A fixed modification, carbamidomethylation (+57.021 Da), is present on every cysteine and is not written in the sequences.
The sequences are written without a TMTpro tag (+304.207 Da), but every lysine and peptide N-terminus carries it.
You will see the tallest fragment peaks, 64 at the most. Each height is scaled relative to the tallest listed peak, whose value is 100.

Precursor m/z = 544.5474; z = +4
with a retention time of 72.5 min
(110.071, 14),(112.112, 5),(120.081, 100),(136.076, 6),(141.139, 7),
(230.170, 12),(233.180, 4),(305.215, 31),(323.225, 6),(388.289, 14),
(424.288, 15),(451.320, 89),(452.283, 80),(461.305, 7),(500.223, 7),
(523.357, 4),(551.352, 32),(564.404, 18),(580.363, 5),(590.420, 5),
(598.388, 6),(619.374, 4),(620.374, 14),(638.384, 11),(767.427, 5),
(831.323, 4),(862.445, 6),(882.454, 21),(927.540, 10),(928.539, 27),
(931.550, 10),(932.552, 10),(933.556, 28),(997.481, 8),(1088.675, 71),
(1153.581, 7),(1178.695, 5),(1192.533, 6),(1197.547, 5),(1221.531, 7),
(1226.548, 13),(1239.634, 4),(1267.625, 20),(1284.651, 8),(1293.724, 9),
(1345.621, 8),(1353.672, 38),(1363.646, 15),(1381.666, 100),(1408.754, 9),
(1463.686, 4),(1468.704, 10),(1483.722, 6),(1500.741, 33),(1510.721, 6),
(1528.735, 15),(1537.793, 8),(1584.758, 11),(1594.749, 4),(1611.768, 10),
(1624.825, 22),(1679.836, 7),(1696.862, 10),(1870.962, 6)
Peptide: FVSEDDRNNFT[Dehydrated]LK (confidence 0.85)
Mods: dehydration on T11
Chemical formula: C85[13C]14H153N21[15N]4O29
Error: -0.6 ppm
Backbone bonds with an ion: 12 of 12
Protein match: Heat shock 70 kDa protein 4 (Hspa4, O88600)
Residues: 639-651
Assignments:
  120.081 F immonium
  305.215 intact tag
  424.288 a1
  451.320 y1
  452.283 b1
  500.223 internal DRNN
  523.357 a2
  551.352 b2
  564.404 y2
  620.374 b3-H2O
  638.384 b3
  767.427 b4
  862.445 y12++
  882.454 b5
  997.481 b6
  1153.581 b7
  1178.695 y7
  1239.634 a8
  1267.625 b8
  1293.724 y8
  1353.672 a9
  1363.646 b9-H2O
  1381.666 b9
  1408.754 y9
  1500.741 a10
  1510.721 b10-H2O
  1528.735 b10
  1537.793 y10
  1594.749 b11-NH3
  1611.768 b11
  1624.825 y11

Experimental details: The sample analysed here came from Rattus norvegicus. Recorded for this sample: material: hippocampus; time: young adult (8 weeks old at start); tmt mix: ethanol gavage and water gavage rats; fraction: 5. The digesting enzyme was trypsin. Run on Q Exactive HF.